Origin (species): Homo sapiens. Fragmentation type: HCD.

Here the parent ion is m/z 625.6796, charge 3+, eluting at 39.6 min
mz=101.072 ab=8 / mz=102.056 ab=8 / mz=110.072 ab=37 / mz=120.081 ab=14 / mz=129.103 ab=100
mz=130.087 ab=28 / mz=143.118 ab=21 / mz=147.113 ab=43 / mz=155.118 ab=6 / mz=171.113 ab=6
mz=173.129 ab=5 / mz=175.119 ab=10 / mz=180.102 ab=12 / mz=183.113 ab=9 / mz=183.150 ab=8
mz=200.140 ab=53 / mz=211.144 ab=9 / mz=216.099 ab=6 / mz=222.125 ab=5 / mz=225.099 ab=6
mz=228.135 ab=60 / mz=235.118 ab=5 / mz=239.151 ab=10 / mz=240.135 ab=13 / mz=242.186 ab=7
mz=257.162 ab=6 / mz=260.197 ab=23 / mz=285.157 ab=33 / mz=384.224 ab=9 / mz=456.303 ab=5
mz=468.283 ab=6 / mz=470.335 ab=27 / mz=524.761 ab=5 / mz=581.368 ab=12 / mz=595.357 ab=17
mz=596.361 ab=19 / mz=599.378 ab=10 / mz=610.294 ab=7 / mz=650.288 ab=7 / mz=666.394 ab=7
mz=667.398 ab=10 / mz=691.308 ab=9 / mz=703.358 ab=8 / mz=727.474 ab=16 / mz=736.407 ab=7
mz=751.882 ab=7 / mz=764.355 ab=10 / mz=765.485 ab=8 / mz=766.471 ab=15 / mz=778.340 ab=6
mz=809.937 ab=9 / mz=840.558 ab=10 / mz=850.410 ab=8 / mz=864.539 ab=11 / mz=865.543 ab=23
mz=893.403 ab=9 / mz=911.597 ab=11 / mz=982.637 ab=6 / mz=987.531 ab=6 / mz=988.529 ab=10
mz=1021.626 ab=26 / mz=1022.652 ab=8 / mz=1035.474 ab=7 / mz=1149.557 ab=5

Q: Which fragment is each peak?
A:
147.113  y1 +K
260.197  y2 +I
470.335  y4 +PI
599.378  y5 +E
727.474  y6 +K
840.558  y7 +L
911.597  y8 +A
456.303  y8 2+
982.637  y9 +A
736.407  y14 2+
809.937  y15 2+ +F
257.162  b2 +KQ
764.355  b7
893.403  b8 +E
1035.474  b10 +AA
703.358  b13 2+ +LKE
751.882  b14 2+ +P
129.103  y1-H2O
130.087  y1-NH3
242.186  y2-H2O
581.368  y5-H2O
239.151  b2-H2O
240.135  b2-NH3
468.283  LKEP internal
101.072  immonium Q
102.056  immonium E
120.081  immonium F

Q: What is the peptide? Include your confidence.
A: KQFSSADEAALKEPIIK, 99%

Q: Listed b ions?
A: b2, b7, b8, b10, b13 and b14.

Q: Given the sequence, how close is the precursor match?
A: A theoretical m/z of 625.6789 puts the error at +1.1 ppm.

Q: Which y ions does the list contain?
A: y1, y2, y4, y5, y6, y7, y8, y9, y14 and y15.

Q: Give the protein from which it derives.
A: Methylcrotonoyl-CoA carboxylase beta chain, mitochondrial (MCCC2, Q9HCC0), residues 495 to 511.